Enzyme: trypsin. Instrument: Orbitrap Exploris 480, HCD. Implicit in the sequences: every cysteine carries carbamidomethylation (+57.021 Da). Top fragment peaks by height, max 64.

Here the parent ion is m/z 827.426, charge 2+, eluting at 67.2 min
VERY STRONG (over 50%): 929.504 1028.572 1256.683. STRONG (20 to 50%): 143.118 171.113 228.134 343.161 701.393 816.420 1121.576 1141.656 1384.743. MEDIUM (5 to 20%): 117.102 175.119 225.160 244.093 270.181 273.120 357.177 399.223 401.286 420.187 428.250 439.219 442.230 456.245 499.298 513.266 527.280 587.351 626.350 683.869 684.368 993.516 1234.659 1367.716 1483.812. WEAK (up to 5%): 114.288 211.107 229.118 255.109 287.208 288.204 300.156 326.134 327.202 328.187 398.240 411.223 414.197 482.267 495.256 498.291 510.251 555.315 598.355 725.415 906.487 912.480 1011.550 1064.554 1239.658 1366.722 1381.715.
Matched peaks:
* 175.119 = y1
* 255.109 = b3-H2O
* 273.120 = b3
* 288.204 = y2
* 420.187 = b4
* 482.267 = y4-NH3
* 499.298 = y4
* 906.487 = y7
* 993.516 = y8
* 1064.554 = y9
* 1121.576 = y10
* 1234.659 = y11
Putative IDs:
* GSQFIGASYMIPNIR, probability 90%
Modified residues: none | Elemental formula: C74H116N20O21S | Calculated mass: 1652.8345 Da | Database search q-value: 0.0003 | Measured neutral mass: 1652.837 Da
Probably co-isolated: AVVQDIVLDNGELLR, 2+, precursor 827.46. Ions: b2 171.113, b3 270.181, b4 398.240, y3 401.286, b5 513.266, y5 587.351, b6 626.350, y6 701.393, b7 725.415, y7 816.420, y8 929.504, y9 1028.572, y10 1141.656, y11 1256.683, b13 1366.722, y12 1384.743, y13 1483.812